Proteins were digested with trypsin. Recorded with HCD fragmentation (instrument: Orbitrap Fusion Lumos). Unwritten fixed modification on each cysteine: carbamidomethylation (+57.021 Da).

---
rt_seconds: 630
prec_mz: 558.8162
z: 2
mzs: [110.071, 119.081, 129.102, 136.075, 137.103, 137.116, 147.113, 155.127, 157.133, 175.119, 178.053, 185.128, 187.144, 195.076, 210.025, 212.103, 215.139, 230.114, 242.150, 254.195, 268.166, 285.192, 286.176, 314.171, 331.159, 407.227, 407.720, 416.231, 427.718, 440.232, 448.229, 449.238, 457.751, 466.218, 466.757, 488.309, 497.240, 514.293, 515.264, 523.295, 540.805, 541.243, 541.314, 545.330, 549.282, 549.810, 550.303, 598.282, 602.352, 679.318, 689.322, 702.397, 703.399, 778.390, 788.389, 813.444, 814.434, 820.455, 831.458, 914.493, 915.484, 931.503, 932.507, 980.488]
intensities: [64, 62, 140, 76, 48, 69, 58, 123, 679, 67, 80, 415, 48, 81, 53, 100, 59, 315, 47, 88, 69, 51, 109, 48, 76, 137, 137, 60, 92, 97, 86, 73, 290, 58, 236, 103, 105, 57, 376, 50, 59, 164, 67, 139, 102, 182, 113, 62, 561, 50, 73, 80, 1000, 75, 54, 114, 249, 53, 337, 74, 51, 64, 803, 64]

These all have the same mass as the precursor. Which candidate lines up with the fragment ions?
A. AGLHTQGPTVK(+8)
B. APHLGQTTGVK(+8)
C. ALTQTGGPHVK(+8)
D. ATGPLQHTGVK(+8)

Selected: C, ALTQTGGPHVK(+8). Matched b and y fragment ions: 4 for A, 3 for B, 13 for C and 4 for D.

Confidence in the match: 99%
Peak identities:
110.071 immonium H
137.116 y1-H2O
155.127 y1
157.133 a2
185.128 b2
187.144 internal LT-CO
212.103 internal GGP
215.139 internal LT
230.114 internal TQ
254.195 y2
268.166 b3-H2O
286.176 b3
331.159 internal TQT
407.227 y8-H2O^2+
407.720 y8-NH3^2+
416.231 y8^2+
457.751 y9-H2O^2+
466.757 y9^2+
488.309 y4
514.293 y10-H2O^2+
523.295 y10^2+
545.330 y5
549.810 precursor-H2O^2+
550.303 precursor-NH3^2+
602.352 y6
703.399 y7
813.444 y8-H2O
814.434 y8-NH3
831.458 y8
914.493 y9-H2O
915.484 y9-NH3
932.507 y9